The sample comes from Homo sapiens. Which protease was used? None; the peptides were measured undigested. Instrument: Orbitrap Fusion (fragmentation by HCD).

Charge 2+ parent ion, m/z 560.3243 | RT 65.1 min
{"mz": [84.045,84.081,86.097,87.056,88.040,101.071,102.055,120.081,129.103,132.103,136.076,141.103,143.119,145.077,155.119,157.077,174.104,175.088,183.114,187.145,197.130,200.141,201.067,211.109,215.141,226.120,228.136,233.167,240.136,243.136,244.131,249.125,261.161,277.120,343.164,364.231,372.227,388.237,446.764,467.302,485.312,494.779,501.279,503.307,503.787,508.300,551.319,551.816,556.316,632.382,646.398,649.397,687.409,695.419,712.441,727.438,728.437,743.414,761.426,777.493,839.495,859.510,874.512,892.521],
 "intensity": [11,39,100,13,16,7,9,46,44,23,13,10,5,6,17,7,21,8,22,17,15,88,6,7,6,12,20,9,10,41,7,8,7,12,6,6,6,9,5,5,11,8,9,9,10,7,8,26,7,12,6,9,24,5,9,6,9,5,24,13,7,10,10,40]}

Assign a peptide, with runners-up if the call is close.
NLDKKLFEL
Confidence: confident

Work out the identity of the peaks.
  84.05 E-18 immonium
  84.08 K-17 immonium
  86.10 L/I immonium
  87.06 a1
  88.04 D immonium
  102.06 E immonium
  120.08 F immonium
  132.10 y1
  200.14 a2
  211.11 b2-17
  228.14 b2
  233.17 LF-28 internal
  243.14 y2-18
  244.13 DK internal
  249.13 FE-28 internal
  261.16 LF internal
  277.12 FE internal
  343.16 b3
  372.23 DKK internal
  446.76 y7^2
  485.31 LDKK internal
  494.78 b8^2
  503.31 y8^2
  551.32 p-18^2
  551.82 p-17^2
  649.40 y5
  695.42 b6-17
  712.44 b6
  777.49 y6
  859.51 b7
  874.51 y7-18
  892.52 y7

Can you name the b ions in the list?
b2, b3, b6, b7 and b8.

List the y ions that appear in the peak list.
y1, y5, y6, y7 and y8.

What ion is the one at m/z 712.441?
Ion: b6. m/z: 712.441. Corresponds to the first 6 residues (NLDKKL), charge 1+.